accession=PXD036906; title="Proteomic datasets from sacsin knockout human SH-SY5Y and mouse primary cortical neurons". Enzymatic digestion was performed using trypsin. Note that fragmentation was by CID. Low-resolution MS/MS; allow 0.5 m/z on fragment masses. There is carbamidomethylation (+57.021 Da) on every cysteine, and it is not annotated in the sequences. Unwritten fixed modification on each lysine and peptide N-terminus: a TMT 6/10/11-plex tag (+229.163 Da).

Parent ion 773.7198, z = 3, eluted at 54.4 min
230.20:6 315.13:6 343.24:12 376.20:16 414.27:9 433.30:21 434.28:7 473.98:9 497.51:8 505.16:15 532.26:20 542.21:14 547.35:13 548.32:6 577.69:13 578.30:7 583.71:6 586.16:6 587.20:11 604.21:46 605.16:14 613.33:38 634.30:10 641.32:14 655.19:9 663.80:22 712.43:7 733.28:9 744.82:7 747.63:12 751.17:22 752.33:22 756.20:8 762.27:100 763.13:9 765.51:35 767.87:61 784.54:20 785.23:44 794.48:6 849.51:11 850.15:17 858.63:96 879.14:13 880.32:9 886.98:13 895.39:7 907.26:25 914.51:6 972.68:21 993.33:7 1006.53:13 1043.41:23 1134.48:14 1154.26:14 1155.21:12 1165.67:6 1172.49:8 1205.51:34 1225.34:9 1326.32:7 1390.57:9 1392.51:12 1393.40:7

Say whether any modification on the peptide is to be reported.
No, there is none to report.

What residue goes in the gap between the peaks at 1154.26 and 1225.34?
The spacing comes out at 71.08. That corresponds to alanine (A), residue mass 71.04.

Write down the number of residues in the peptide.
It contains 18 residues.

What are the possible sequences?
ADAGSYTCVATNQFGNGK
How sure: confident, 99%

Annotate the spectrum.
* 376.20 = y1+
* 433.30 = y2+
* 547.35 = y3+
* 604.21 = y4+
* 751.17 = y5+
* 993.33 = y7+
* 1165.67 = y9+
* 583.71 = y9++
* 794.48 = b6+
* 895.39 = b7+
* 1154.26 = b9+
* 577.69 = b9++
* 1225.34 = b10+
* 613.33 = b10++
* 1326.32 = b11+
* 663.80 = b11++
* 785.23 = b13++
* 858.63 = b14++
* 886.98 = b15++
* 972.68 = b17++
* 586.16 = y4-H2O+
* 587.20 = y4-NH3+
* 733.28 = y5-H2O+
* 849.51 = b14-H2O++
* 879.14 = y6+ or y14-H2O++
* 767.87 = precursor-H2O+++
* 434.28 = y2+ isotope
* 605.16 = y4+ isotope
* 1155.21 = b9+ isotope